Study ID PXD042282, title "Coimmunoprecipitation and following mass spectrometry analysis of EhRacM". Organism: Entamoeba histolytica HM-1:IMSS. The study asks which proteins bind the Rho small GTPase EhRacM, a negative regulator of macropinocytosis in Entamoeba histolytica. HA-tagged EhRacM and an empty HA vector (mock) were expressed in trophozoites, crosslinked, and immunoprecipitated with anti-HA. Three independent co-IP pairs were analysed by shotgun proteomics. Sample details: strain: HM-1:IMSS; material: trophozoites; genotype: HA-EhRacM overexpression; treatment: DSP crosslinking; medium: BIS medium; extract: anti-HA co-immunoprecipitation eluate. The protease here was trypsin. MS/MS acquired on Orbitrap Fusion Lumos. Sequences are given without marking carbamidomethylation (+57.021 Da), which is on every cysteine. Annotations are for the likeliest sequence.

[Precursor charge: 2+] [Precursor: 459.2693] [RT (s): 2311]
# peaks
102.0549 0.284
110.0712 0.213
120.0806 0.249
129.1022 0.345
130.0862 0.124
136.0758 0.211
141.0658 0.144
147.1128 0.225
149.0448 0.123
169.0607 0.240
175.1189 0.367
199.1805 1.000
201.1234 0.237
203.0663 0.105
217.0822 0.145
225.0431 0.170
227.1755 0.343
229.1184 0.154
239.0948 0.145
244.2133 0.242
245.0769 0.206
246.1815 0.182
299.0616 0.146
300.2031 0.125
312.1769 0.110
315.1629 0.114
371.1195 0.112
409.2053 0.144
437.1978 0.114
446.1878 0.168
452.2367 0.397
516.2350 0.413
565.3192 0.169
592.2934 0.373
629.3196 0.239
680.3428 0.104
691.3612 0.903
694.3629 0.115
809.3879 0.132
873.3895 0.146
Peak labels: y1 = 147.1128; y2 = 246.1815; y6 = 592.2934; y7 = 691.3612; b2 = 227.1755; y1-H2O = 129.1022; y1-NH3 = 130.0862; a2 = 199.1805
Potential peptides:
1. LIVGSSDVK [99%]
Modifications: none; Formula: C40H72N10O14; Monoisotopic mass: 916.5229 Da; Mass error: +1.2 ppm; Matched intensity: 37%; Protein match: Small-subunit processome Utp12 domain-containing protein (EHI_054840, C4M2K2); Neutral mass: 916.524 Da; Order not shown by the fragments: G4-D7